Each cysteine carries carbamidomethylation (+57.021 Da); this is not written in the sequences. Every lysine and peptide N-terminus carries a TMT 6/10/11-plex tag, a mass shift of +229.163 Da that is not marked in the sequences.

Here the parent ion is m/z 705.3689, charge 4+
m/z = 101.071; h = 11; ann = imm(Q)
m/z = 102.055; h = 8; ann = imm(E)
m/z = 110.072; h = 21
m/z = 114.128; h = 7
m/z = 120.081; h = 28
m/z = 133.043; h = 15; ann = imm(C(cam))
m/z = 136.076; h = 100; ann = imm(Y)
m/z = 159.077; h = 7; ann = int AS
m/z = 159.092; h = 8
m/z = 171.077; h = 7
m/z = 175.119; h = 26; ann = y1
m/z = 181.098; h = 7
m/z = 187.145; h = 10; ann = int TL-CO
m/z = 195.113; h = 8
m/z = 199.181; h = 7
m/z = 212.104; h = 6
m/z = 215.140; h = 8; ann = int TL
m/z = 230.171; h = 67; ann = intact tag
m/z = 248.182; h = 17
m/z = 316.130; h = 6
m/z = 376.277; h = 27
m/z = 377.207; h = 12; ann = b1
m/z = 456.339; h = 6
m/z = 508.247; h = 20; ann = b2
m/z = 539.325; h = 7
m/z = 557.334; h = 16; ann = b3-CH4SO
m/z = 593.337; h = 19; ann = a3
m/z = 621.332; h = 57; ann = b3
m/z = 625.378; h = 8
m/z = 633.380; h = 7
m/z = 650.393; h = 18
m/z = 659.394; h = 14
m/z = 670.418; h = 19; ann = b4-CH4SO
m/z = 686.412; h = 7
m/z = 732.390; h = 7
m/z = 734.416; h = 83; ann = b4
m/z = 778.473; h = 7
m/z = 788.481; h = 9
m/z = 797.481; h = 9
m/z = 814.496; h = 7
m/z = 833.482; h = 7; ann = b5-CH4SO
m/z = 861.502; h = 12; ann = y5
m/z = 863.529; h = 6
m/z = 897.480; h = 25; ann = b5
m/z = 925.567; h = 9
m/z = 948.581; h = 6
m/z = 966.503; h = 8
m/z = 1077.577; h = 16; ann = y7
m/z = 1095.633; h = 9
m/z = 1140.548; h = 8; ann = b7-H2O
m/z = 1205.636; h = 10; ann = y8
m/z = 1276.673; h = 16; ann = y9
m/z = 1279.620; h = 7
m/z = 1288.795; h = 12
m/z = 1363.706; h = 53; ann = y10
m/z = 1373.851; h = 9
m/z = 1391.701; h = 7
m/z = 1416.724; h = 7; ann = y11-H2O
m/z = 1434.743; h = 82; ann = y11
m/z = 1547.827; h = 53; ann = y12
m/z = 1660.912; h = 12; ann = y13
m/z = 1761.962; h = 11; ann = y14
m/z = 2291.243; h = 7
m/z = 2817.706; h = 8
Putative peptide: M[+15.9949]MILYCTLLASAQSEAEKER
Assignment confidence: very strong, 98%
Formula: C115[13C]8H206N28[15N]2O38S3; Monoisotopic mass: 2817.4481 Da; Precursor error: -0.6 ppm; Cleavages seen: 15 of 19; From protein: U5 small nuclear ribonucleoprotein 200 kDa helicase (SNRNP200, O75643); Taxon: Homo sapiens; Residues whose order the peaks leave open: S14-E15, A16-E19

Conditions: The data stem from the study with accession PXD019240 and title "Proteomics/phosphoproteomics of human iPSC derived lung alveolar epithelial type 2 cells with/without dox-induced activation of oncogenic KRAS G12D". organism=Homo sapiens. Experimental condition: strain: iPSC line with NKX2-1 GFP and SFTPC tdTomato reporters; material: iPSC-derived alveolar epithelial type 2 cells; genotype: doxycycline-inducible KRAS G12D in AAVS1; extract: whole proteome; tmt mix: doxycycline vs vehicle. Digested with trypsin. Source instrument: Q Exactive HF-X. Fragments with a clear isotope pattern were recalculated as singly charged ions.